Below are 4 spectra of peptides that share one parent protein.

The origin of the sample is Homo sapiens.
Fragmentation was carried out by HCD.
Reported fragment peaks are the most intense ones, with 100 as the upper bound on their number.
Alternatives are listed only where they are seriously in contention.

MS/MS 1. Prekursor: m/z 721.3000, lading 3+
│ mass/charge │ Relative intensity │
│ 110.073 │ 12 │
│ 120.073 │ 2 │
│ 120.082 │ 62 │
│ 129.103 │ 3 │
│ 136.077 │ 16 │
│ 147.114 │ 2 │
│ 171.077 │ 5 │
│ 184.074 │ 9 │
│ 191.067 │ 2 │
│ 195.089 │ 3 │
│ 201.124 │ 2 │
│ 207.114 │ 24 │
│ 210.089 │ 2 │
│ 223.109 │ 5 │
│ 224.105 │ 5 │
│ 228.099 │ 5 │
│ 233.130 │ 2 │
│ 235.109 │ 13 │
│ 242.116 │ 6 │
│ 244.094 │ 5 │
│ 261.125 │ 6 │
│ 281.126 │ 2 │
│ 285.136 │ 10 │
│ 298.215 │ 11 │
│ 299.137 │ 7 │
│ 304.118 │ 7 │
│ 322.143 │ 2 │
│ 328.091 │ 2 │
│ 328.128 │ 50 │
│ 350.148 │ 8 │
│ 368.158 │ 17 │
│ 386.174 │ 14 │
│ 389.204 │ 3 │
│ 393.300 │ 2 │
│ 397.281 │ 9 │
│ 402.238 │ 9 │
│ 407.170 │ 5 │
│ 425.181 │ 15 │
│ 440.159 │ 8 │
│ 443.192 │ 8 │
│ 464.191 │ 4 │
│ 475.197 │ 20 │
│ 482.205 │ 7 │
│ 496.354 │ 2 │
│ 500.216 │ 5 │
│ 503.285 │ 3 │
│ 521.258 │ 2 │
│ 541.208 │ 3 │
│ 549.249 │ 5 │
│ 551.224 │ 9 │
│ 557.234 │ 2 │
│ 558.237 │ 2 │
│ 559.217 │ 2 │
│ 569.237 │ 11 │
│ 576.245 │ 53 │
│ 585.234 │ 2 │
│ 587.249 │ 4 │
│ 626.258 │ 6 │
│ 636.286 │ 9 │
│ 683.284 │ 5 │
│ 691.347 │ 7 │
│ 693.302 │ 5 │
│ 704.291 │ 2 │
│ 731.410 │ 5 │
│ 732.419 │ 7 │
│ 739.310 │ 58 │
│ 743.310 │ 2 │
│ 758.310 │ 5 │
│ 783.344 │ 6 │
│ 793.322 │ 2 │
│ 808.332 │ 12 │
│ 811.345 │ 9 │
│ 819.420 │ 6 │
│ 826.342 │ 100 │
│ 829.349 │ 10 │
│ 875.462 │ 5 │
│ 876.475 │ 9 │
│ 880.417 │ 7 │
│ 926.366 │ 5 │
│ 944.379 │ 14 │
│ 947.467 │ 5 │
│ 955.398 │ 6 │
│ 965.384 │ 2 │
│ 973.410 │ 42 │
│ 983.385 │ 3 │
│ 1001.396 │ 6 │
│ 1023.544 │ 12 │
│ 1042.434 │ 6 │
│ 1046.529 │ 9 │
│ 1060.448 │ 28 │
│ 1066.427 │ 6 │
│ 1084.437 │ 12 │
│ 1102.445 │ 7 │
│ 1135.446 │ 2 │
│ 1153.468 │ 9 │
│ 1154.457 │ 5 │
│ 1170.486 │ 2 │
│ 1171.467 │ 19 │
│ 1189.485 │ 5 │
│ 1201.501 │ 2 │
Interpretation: GSGPSGGSGGGAN[Deamidated]GTSFSYTFHGD
P(correct): 99%
Runners-up: none close
Marked peaks: 110.073 imm H; 120.082 imm F; 136.077 imm Y; 184.074 b3-H2O; 191.067 y2; 195.089 internal-HG; 207.114 internal-SF-CO; 224.105 internal-SGP-H2O; 235.109 internal-SF; 242.116 internal-SGP; 244.094 internal-GAN[Deamidated]; 281.126 b4-H2O; 285.136 internal-FH; 299.137 b4; 322.143 internal-SFS; 328.128 y3; 368.158 b5-H2O; 386.174 b5; 425.181 b6-H2O; 443.192 b6; 475.197 y4; 482.205 b7-H2O; 500.216 b7; 549.249 internal-YTFH; 558.237 y5-H2O; 569.237 b8-H2O; 576.245 y5; 587.249 b8; 626.258 b9-H2O; 683.284 b10-H2O; 739.310 y6; 758.310 b11; 808.332 y7-H2O; 811.345 b12-H2O; 826.342 y7; 829.349 b12; 926.366 b13-H2O; 944.379 b13; 955.398 y8-H2O; 973.410 y8; 983.385 b14-H2O; 1001.396 b14; 1042.434 y9-H2O; 1060.448 y9; 1084.437 b15-H2O; 1102.445 b15; 1171.467 b16-H2O; 1189.485 b16

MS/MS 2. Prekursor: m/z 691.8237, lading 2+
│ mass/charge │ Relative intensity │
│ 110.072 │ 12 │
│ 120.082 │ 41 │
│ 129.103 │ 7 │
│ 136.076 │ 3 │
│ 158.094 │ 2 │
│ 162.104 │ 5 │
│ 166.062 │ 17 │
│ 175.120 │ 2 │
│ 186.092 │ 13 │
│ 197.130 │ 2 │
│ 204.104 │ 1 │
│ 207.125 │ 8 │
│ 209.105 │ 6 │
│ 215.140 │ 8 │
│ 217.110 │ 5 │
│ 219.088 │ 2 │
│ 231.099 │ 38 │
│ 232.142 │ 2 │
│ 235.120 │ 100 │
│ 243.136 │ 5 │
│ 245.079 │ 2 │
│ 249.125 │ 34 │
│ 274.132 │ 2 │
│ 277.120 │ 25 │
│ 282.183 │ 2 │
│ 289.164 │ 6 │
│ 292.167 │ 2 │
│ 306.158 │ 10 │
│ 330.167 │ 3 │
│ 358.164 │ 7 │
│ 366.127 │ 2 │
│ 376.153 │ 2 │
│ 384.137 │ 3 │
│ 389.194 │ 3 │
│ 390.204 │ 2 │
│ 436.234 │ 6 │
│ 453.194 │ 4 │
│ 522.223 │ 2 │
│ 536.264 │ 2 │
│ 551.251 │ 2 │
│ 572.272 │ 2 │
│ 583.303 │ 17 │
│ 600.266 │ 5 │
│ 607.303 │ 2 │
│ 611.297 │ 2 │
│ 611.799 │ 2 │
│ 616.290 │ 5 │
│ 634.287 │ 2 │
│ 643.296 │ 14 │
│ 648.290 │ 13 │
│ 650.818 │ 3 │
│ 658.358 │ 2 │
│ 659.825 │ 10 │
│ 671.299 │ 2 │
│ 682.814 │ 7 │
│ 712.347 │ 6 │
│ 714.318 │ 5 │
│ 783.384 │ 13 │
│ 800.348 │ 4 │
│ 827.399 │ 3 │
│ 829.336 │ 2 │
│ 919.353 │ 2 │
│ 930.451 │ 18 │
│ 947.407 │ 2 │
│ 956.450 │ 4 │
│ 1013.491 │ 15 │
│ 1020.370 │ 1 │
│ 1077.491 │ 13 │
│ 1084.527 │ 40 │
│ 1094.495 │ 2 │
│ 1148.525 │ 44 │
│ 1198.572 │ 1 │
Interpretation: PHAM[Oxidation]FAEFFGGR
P(correct): 99%
Runners-up: none close
Marked peaks: 110.072 imm H; 120.082 imm F; 158.094 y1-NH3; 175.120 y1; 207.125 a2; 209.105 internal-HA; 217.110 b2-H2O; 232.142 y2; 235.120 b2; 249.125 internal-EF-CO; 277.120 internal-EF; 289.164 y3; 306.158 b3; 389.194 b4-CH4SO; 436.234 y4; 453.194 b4; 536.264 b5-CH4SO; 572.272 a5; 583.303 y5; 600.266 b5; 607.303 b6-CH4SO; 611.297 y11-CH4SO++; 611.799 y11-CH4SO++ 13C; 634.287 y11-H2O++; 643.296 y11++; 659.825 precursor-CH4SO++; 671.299 b6; 682.814 precursor-H2O++; 712.347 y6; 783.384 y7; 800.348 b7; 930.451 y8; 947.407 b8; 1013.491 y9-CH4SO; 1077.491 y9; 1084.527 y10-CH4SO; 1148.525 y10

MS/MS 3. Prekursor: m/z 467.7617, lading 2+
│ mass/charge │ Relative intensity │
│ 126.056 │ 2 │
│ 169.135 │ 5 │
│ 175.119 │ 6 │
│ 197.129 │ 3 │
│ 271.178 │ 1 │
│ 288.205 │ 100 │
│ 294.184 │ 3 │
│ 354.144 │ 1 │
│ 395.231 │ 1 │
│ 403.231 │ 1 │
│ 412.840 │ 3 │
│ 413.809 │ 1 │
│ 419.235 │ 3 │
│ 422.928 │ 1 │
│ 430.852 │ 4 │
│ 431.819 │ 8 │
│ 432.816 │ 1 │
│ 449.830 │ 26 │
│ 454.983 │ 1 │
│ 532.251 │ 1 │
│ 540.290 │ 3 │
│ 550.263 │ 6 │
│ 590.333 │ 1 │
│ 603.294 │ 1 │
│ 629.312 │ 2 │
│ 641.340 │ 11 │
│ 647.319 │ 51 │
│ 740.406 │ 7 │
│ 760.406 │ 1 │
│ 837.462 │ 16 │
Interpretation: PPVTHDLR
P(correct): 99%
Runners-up: none close
Marked peaks: 169.135 internal-PV-CO; 175.119 y1; 197.129 internal-PV; 271.178 y2-NH3; 288.205 y2; 294.184 b3; 354.144 internal-THD; 395.231 b4; 403.231 y3; 419.235 y7++; 540.290 y4; 550.263 internal-PVTHD; 629.312 b6-H2O; 641.340 y5; 647.319 b6; 740.406 y6; 760.406 b7; 837.462 y7

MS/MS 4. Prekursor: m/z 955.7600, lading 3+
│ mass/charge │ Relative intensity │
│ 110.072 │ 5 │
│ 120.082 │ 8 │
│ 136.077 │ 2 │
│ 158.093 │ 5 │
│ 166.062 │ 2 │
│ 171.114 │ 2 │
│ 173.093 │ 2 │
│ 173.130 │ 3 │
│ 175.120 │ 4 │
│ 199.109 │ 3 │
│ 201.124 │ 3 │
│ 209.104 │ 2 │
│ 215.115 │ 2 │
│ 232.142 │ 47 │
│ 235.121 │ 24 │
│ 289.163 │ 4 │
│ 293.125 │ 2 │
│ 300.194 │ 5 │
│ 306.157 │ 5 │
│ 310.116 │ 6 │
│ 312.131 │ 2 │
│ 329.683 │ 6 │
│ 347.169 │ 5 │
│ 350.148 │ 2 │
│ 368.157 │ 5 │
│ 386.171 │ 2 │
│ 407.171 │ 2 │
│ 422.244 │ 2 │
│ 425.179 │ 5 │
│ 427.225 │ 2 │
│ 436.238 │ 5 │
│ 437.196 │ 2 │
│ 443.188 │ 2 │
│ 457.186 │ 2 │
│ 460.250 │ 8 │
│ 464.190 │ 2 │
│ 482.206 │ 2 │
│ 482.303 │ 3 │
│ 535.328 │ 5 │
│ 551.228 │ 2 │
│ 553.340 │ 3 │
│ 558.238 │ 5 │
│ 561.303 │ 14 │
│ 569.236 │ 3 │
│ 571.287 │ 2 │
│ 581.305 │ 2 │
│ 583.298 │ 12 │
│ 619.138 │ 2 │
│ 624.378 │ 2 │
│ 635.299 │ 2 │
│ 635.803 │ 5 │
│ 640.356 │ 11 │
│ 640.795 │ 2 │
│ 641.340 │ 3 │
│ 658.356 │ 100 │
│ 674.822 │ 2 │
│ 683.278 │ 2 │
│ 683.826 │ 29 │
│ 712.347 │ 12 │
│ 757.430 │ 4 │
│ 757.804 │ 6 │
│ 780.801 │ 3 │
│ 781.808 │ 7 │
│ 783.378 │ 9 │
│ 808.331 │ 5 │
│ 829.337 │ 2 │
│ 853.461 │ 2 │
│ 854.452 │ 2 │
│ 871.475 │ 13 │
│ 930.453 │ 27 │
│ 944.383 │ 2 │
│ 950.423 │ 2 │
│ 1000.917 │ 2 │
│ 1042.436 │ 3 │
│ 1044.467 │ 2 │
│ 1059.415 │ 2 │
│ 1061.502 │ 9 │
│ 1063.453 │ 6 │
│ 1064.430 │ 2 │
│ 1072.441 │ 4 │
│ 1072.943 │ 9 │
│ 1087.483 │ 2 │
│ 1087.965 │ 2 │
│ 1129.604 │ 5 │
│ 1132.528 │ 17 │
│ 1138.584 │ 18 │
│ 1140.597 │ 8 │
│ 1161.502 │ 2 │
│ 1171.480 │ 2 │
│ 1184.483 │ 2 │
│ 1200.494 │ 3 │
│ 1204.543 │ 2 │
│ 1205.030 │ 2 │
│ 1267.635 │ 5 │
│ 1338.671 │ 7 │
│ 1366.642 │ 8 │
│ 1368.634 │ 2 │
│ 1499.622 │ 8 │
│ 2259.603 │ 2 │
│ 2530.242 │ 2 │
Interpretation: GGANGTSFSYTFHGDPHAMFAEFFGGR
P(correct): 99%
Runners-up: none close
Marked peaks: 110.072 imm H; 120.082 imm F; 136.077 imm Y; 158.093 a3; 175.120 y1; 215.115 y2-NH3; 232.142 y2; 289.163 y3; 306.157 internal-PHA; 310.116 internal-HGD; 350.148 internal-DPH; 407.171 internal-HGDP; 436.238 y4; 437.196 internal-PHAM; 457.186 internal-FHGD; 583.298 y5; 635.299 y11++; 674.822 y12-H2O++; 683.826 y12++; 712.347 y6; 783.378 y7; 930.453 y8; 1044.467 y9-NH3; 1061.502 y9; 1087.483 y19++; 1132.528 y10; 1204.543 y21++; 1366.642 y12; 1499.622 b15

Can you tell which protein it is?
DnaJ homolog subfamily B member 1 (DNAJB1, P25685).

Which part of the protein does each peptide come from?
GSGPSGGSGGGANGTSFSYTFHGD (74-97), GGANGTSFSYTFHGDPHAMFAEFFGGR (83-109), PHAMFAEFFGGR (98-109), PPVTHDLR (162-169).

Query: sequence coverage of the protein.
The covered part amounts to 44 of 340 residues (13%).